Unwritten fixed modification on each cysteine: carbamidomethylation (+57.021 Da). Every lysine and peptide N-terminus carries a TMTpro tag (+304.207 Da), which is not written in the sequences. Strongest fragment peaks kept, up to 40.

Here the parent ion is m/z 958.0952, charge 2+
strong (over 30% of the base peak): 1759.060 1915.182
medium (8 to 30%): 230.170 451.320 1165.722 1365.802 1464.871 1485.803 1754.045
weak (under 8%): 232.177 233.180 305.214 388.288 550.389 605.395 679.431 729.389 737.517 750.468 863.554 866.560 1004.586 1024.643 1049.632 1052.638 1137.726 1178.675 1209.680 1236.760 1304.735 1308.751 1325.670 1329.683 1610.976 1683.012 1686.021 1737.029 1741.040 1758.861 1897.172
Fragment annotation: 1915.182 precursor | 1365.802 b6 | 451.320 y1 | 1165.722 b4 | 1464.871 b7 | 1052.638 b3 | 737.517 b1 | 866.560 b2 | 750.468 y4 | 550.389 y2 | 1236.760 b5 | 305.214 cleaved tag | 1049.632 y6 | 1178.675 y7 | 679.431 y3 | 863.554 y5 | 1024.643 a3 | 1137.726 a4
Best candidate: KEWLAEVK
Match confidence: confident
Competing matches: n/a
Chemical formula: C71[13C]21H150N14[15N]6O22; Theoretical neutral mass: 1914.1760 Da; Error: -0.1 ppm; Bond coverage: 7 of 7; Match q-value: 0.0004; Taxon: Python bivittatus; Precursor neutral mass: 1914.176 Da; Order not fixed by the main ion series: none

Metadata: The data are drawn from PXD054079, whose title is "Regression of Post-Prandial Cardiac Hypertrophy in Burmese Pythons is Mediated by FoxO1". The sample material stems from Python bivittatus. Recorded for this sample: material: heart ventricle tissue; mixed: pooled feeding timepoints (TMT multiplex). Digestion of the proteins employed trypsin. Tandem mass spectra were obtained on Q Exactive HF-X. Fragment m/z values are singly charged equivalents where a charge could be assigned, and as recorded otherwise.